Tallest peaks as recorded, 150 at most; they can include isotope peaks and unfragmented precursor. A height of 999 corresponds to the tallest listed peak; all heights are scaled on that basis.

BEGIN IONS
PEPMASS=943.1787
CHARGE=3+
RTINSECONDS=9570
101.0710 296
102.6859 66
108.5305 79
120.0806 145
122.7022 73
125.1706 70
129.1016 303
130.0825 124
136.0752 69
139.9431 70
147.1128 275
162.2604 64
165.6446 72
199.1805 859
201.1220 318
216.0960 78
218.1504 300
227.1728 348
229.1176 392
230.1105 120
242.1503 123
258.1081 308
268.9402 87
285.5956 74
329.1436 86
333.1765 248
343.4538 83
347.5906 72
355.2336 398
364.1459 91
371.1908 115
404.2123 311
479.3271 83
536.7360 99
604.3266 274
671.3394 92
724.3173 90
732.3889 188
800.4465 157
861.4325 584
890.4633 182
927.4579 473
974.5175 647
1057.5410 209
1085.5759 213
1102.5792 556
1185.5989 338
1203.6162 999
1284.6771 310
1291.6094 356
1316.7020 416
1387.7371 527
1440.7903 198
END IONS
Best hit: KTELTNLEQQVGVALTQIEQSVAEAK
Conf.: 90%
Lower-ranked matches: none
Modified residues: none
Formula: C121H207N33O44
Calculated monoisotopic mass: 2826.4975 Da
Backbone bonds with an ion: 14 of 25
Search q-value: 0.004
Residues the ladder does not order: K1-L7, E8-Q9, G12-V13, S21-E24
Peak labels:
101.0710  imm(Q)
129.1016  y1-H2O
147.1128  y1
201.1220  y2-NH3
216.0960  TN internal
218.1504  y2
242.1503  QI internal
258.1081  EQ internal
371.1908  LEQ internal
604.3266  y6
732.3889  y7
800.4465  b7
861.4325  y8
974.5175  y9
1057.5410  b9
1102.5792  y10
1185.5989  b10
1203.6162  y11
1284.6771  b11
1316.7020  y12
1387.7371  y13
1440.7903  b13

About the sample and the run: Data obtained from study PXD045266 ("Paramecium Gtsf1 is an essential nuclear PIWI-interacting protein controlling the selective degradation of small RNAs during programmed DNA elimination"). Derived from Paramecium triaurelia. Experimental condition: strain: 51; material: whole cells; time: about 1.5 h before onset of autogamy; extract: anti-FLAG immunoprecipitation. Peptides were produced with trypsin as the protease. MS/MS acquired on LTQ Orbitrap Elite.